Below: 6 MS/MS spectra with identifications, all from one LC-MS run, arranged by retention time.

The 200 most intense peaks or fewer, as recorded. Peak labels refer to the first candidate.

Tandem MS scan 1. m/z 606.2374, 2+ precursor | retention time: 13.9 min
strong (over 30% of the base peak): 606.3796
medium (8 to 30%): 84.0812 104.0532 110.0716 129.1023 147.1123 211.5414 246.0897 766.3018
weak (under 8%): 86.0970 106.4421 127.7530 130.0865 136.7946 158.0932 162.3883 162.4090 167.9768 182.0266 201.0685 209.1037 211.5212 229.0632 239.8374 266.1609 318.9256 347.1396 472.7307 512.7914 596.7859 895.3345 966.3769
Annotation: 147.1123 y1; 766.3018 y7; 895.3345 y8; 966.3769 y9; 246.0897 b2; 129.1023 y1-H2O; 130.0865 y1-NH3; 229.0632 b2-NH3; 84.0812 imm. K-NH3; 104.0532 imm. M
Sequence: MNAESGAC(cam)EDK (90%)
Modified residues: carbamidomethylation on C8
Intensity explained: 39%
Bond coverage: 4 of 10
Measured neutral mass: 1210.460 Da
Order not shown by the fragments: M1-N2, S5-D10

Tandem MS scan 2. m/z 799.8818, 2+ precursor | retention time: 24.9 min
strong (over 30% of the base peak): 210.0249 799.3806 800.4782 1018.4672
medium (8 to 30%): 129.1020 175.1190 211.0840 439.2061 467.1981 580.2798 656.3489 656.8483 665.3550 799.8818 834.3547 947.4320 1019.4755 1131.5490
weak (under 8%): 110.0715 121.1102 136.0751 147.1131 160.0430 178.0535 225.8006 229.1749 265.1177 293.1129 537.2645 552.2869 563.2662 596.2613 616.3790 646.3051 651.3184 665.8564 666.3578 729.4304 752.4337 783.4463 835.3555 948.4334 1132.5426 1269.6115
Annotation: 175.1190 y1; 834.3547 y7; 947.4320 y8; 1018.4672 y9; 1131.5490 y10; 467.1981 b5; 580.2798 b6; 651.3184 b7; 596.2613 b12-H2O²⁺; 439.2061 a5; 552.2869 a6; 799.3806 precursor²⁺; 110.0715 imm. H; 799.8818 precursor²⁺+i; 835.3555 y7+i; 948.4334 y8+i; 1019.4755 y9+i; 1132.5426 y10+i
Sequence: GTNGHIAIGC(cam)NNVDR with an M+1 precursor (90%)
Modified residues: carbamidomethylation on C10
Intensity explained: 51%
Bond coverage: 5 of 14
Measured neutral mass: 1597.749 Da (M+1 peak)
Order not shown by the fragments: G1-H5, G9-D14

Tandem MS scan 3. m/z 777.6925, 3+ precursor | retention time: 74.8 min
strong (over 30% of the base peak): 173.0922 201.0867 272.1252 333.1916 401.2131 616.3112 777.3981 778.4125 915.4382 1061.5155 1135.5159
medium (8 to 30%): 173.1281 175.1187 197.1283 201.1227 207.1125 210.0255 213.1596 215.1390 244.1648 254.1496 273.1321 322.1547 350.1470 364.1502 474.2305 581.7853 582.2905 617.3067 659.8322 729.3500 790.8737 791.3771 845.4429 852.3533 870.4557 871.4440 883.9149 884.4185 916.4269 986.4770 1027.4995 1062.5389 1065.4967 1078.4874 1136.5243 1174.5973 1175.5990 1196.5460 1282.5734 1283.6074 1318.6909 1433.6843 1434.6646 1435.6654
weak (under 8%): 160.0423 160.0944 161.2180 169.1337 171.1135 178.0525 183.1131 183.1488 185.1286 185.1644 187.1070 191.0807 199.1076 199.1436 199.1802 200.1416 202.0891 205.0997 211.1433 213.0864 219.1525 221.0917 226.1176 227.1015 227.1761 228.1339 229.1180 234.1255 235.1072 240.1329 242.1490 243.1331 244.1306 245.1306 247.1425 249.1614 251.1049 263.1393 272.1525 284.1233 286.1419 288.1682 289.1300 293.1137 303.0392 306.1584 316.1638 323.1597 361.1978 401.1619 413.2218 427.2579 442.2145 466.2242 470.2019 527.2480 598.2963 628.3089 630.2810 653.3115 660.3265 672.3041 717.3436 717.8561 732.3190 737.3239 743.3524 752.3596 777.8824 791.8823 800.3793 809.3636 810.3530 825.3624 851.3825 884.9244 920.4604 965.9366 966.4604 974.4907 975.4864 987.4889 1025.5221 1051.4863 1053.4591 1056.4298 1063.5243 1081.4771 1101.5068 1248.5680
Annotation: 333.1916 y2; 616.3112 y5; 845.4429 y7; 974.4907 y8; 1061.5155 y9; 1174.5973 y10; 659.8322 y12²⁺; 1433.6843 y13; 717.3436 y13²⁺; 790.8737 y14²⁺; 883.9149 y15²⁺; 1065.4967 y18²⁺; 201.0867 b2; 272.1252 b3; 401.1619 b4; 316.1638 y2-NH3; 598.2963 y5-H2O; 173.0922 a2; 244.1306 a3; 284.1233 internal PAD; 364.1502 internal AEY; 470.2019 internal PADW; 202.0891 b2+i; 791.3771 y14²⁺+i; 791.8823 y14²⁺+2i; 884.4185 y15²⁺+i; 884.9244 y15²⁺+2i; 975.4864 y8+i; 1175.5990 y10+i
Sequence: AEAEYWFDGSLSETKPADWK with an M+1 precursor (99%)
Modified residues: none
Intensity explained: 33%
Bond coverage: 13 of 19
Measured neutral mass: 2330.056 Da (M+1 peak)
Order not shown by the fragments: A1-E2, G9-S10, T14-K15, P16-D18, W19-K20

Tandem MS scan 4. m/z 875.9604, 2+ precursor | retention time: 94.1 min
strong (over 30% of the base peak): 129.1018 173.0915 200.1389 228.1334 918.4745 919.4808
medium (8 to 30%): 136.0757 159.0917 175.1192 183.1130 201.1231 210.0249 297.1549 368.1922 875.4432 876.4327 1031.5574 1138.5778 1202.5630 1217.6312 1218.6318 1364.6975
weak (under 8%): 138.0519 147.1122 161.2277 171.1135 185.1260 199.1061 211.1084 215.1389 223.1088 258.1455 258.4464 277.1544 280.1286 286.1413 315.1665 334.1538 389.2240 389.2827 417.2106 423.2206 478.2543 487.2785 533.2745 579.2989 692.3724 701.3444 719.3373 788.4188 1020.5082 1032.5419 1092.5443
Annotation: 147.1122 y1; 478.2543 y4; 579.2989 y5; 692.3724 y6; 918.4745 y8; 1031.5574 y9; 1217.6312 y10; 1364.6975 y11; 228.1334 b2; 315.1665 b3; 533.2745 b5; 719.3373 b6; 129.1018 y1-H2O; 258.1455 y2-H2O; 211.1084 b2-NH3; 297.1549 b3-H2O; 368.1922 b4-H2O; 701.3444 b6-H2O; 200.1389 a2; 183.1130 internal LS-H2O; 201.1231 internal LS; 215.1389 internal LT; 334.1538 internal FW; 159.0917 imm. W; 919.4808 y8+i; 1218.6318 y10+i
Sequence: NLSAFWIPELTTTEK with an M+1 precursor (99%)
Modified residues: none
Intensity explained: 69%
Bond coverage: 10 of 14
Measured neutral mass: 1749.906 Da (M+1 peak)
Order not shown by the fragments: N1-L2, P8-E9, T12-E14

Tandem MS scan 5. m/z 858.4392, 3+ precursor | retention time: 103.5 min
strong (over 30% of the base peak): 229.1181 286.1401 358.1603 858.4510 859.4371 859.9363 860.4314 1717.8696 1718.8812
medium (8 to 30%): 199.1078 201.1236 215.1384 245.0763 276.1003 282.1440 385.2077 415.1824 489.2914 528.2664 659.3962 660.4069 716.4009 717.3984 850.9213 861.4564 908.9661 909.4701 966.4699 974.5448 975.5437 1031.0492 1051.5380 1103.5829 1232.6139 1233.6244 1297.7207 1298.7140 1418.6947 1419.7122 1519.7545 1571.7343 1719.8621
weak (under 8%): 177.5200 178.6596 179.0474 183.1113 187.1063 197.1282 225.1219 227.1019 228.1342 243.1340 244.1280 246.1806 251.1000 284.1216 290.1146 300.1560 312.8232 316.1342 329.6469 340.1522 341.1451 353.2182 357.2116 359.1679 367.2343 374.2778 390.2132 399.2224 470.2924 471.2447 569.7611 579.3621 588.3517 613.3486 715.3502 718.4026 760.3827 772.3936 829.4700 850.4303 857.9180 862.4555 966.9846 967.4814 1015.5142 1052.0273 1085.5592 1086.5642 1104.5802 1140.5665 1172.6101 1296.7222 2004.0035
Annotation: 246.1806 y2; 374.2778 y3; 659.3962 y6; 861.4564 y8; 974.5448 y9; 1103.5829 y10; 1232.6139 y11; 1418.6947 y12; 1519.7545 y13; 760.3827 y13²⁺; 1717.8696 y15; 908.9661 y16²⁺; 966.4699 y17²⁺; 1051.5380 y19²⁺; 1172.6101 y21²⁺; 229.1181 b2; 358.1603 b3; 471.2447 b4; 528.2664 b5; 1085.5592 y10-H2O; 1086.5642 y10-NH3; 850.4303 y15-H2O²⁺; 850.9213 y15-NH3²⁺; 340.1522 b3-H2O; 201.1236 a2; 197.1282 internal VP; 199.1078 internal PT; 215.1384 internal EL-CO; 225.1219 internal EL-H2O; 243.1340 internal EL; 244.1280 internal DK; 245.0763 internal DE; 282.1440 internal ELG-H2O; 286.1401 internal GID; 300.1560 internal ELG; 385.2077 internal GIDV; 399.2224 internal LGID; 415.1824 internal DELG; 862.4555 y8+i; 909.4701 y16²⁺+i; 975.5437 y9+i; 1104.5802 y10+i; 1233.6244 y11+i; 1718.8812 y15+i
Sequence: LDELGIDVPTTWEELSDAVDKVK with an M+1 precursor (99%)
Modified residues: none
Intensity explained: 53%
Bond coverage: 16 of 22
Measured neutral mass: 2572.296 Da (M+1 peak)
Order not shown by the fragments: L1-D2, P9-T10, S16-D17, A18-D20, V22-K23

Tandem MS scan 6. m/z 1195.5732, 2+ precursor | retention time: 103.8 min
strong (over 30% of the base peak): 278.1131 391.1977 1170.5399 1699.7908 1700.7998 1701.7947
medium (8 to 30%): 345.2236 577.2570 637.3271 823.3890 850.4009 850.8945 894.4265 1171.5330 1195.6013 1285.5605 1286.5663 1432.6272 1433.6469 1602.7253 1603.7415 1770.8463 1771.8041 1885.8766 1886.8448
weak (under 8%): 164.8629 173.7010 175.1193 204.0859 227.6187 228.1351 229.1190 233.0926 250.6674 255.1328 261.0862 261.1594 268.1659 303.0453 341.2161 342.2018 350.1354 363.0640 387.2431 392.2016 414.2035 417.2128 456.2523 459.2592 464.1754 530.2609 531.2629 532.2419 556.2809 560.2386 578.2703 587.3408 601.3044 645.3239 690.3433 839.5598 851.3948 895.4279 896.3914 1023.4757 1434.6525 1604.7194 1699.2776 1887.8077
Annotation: 175.1193 y1; 345.2236 y3; 637.3271 y5; 823.3890 y7; 894.4265 y8; 1023.4757 y9; 1170.5399 y10; 1285.5605 y11; 1432.6272 y12; 1602.7253 y14; 1699.7908 y15; 850.4009 y15²⁺; 1770.8463 y16; 1885.8766 y17; 278.1131 b2; 391.1977 b3; 690.3433 b6; 456.2523 y4-H2O; 577.2570 y10-NH3²⁺; 261.0862 b2-NH3; 601.3044 b5-H2O; 228.1351 internal NL; 229.1190 internal ID; 261.1594 internal LF; 268.1659 internal PGL; 341.2161 internal NLI; 342.2018 internal LID; 350.1354 internal GEY; 530.2609 internal PGLFD; 392.2016 b3+i; 531.2629 internal PGLFD+i; 895.4279 y8+i; 1171.5330 y10+i; 1286.5663 y11+i; 1603.7415 y14+i; 1700.7998 y15+i; 1701.7947 y15+2i
Sequence: YNLIDAPGLFDFEAGEYEGIR with an M+1 precursor (99%)
Modified residues: none
Intensity explained: 78%
Bond coverage: 15 of 20
Measured neutral mass: 2389.132 Da (M+1 peak)
Order not shown by the fragments: Y1-N2, G8-L9, G15-E16, Y17-E18, G19-I20

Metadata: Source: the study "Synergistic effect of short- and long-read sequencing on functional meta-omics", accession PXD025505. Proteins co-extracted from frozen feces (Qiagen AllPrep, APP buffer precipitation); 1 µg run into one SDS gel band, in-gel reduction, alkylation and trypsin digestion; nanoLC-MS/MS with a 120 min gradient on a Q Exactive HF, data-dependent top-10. The peptides come from proteins digested with trypsin. Instrument used: Q Exactive HF.